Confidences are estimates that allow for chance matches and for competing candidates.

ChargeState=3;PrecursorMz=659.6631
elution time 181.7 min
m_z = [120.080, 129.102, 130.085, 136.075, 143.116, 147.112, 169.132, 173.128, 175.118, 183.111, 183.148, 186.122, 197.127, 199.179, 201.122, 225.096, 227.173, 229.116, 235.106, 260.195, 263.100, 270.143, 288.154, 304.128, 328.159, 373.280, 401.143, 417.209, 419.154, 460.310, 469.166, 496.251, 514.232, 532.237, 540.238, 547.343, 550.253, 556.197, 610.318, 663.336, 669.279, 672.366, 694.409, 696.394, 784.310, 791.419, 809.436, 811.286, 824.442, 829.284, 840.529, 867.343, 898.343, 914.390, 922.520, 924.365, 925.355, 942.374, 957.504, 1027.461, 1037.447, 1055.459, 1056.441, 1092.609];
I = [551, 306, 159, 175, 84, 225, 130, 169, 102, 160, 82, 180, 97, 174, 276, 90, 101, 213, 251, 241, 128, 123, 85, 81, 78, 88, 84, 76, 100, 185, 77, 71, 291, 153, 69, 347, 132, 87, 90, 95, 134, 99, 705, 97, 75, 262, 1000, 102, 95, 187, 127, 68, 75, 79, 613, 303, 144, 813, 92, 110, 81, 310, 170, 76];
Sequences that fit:
1. ISDSHEDTGILDFSSLLK [99%]
PTMs: none
Chemical formula: C86H137N21O32
Error: -3.2 ppm
Explained intensity: 70%
Backbone bonds with an ion: 13 of 17
Source protein: Myosin-binding protein C, cardiac-type (MYBPC3, Q14896)
Protein positions: 283-300
Species: Homo sapiens
Neutral mass: 1975.967 Da
Assigned peaks: Imm-F at 120.080 | y_1-H2O at 129.102 | y_1-NH3 at 130.085 | y_1 at 147.112 | a_2 at 173.128 | b_2-H2O at 183.111 | int(IL-CO) at 199.179 | b_2 at 201.122 | int(SH) at 225.096 | int(IL) at 227.173 | int(LD) at 229.116 | int(FS) at 235.106 | y_2 at 260.195 | int(DF) at 263.100 | a_3 at 288.154 | y_3 at 373.280 | y_4 at 460.310 | int(DSHE) at 469.166 | b_5 at 540.238 | y_5 at 547.343 | b_6 at 669.279 | y_6 at 694.409 | b_7 at 784.310 | y_7-H2O at 791.419 | y_7 at 809.436 | b_8-H2O at 867.343 | y_8 at 922.520 | b_9-H2O at 924.365 | b_9 at 942.374 | a_10 at 1027.461 | b_10-H2O at 1037.447 | b_10 at 1055.459

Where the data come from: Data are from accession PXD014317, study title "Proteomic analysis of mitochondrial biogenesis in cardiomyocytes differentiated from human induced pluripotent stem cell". Species in the dataset: Homo sapiens and Mus musculus. Experimental condition: material: iPSC-derived cardiomyocytes; time: day 115 of differentiation; extract: mitochondria-enriched protein extract. Proteins were proteolysed with trypsin. The instrument in this experiment was Q Exactive.